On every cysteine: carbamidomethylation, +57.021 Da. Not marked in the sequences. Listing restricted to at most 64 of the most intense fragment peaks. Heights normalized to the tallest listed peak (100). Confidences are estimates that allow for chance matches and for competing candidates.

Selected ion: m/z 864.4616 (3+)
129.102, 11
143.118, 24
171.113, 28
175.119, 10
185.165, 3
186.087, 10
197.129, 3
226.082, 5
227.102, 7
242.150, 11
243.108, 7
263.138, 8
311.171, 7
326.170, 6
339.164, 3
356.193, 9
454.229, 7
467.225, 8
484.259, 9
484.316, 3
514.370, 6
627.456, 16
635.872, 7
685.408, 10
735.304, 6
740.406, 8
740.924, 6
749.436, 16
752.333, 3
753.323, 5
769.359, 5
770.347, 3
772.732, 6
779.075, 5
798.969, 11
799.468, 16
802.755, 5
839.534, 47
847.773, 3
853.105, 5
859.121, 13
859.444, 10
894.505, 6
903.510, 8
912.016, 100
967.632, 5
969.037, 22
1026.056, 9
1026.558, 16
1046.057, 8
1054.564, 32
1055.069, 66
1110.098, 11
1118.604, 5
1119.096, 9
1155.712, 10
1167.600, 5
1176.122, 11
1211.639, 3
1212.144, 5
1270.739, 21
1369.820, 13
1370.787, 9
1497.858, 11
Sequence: GLANQGNNPEVQVDTSKPDILILR (confidence 99%)
Modifications: none
Formula: C111H187N33O38
Calculated mass: 2590.3715 Da
Matched intensity: 79%
Protein match: Glypican-4 (GPC4, O75487)
Order not shown by the fragments: G1-L2, P9-E10, T15-S16, P18-D19
Matched peaks: 143.118 a2 | 171.113 b2 | 175.119 y1 | 186.087 internal AN | 227.102 internal PE | 242.150 b3 | 243.108 internal NQ | 326.170 internal PEV | 339.164 b4-NH3 | 356.193 b4 | 454.229 internal PEVQ | 467.225 b5-NH3 | 484.316 y8 2+ | 514.370 y4 | 627.456 y5 | 635.872 y11 2+ | 685.408 y12 2+ | 740.924 y13-NH3 2+ | 749.436 y13 2+ | 752.333 b8-NH3 | 769.359 b8 | 798.969 y14 2+ | 799.468 y14 2+ isotope | 839.534 y7 | 903.510 y16-NH3 2+ | 912.016 y16 2+ | 967.632 y8 | 969.037 y17 2+ | 1026.056 y18 2+ | 1026.558 y18 2+ isotope | 1046.057 y19-NH3 2+ | 1054.564 y19 2+ | 1055.069 y19 2+ isotope | 1110.098 y20-NH3 2+ | 1118.604 y20 2+ | 1119.096 y20 2+ isotope | 1155.712 y10 | 1270.739 y11 | 1497.858 y13

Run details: The sample was taken from Homo sapiens. Fragmentation | HCD.